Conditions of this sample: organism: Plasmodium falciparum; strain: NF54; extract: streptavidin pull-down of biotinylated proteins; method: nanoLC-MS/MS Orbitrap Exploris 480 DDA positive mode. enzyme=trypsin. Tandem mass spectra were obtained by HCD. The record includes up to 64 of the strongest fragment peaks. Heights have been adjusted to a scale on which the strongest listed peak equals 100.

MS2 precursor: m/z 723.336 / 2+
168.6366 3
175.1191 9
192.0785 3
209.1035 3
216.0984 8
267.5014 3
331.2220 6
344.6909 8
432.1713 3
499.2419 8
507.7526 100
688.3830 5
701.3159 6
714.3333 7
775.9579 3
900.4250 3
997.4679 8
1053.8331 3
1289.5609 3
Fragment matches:
y8 2+ 507.75
y1 175.12
b2 216.10
y8-NH3 2+ 499.24
y8-NH3 997.47
precursor-H2O 2+ 714.33
y2 331.22
y5 688.38
b4 432.17
y7-NH3 900.43
Putative peptide: TNTDPNDEVERR - fairly high
PTMs: none; Theoretical neutral mass: 1444.6542 Da; Matched intensity: 82%; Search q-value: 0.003; Observed mass: 1444.657 Da; Termini: one end was not made by the enzyme; Order not fixed by the main ion series: T1-N2, T3-D4, P5-D7, E8-E10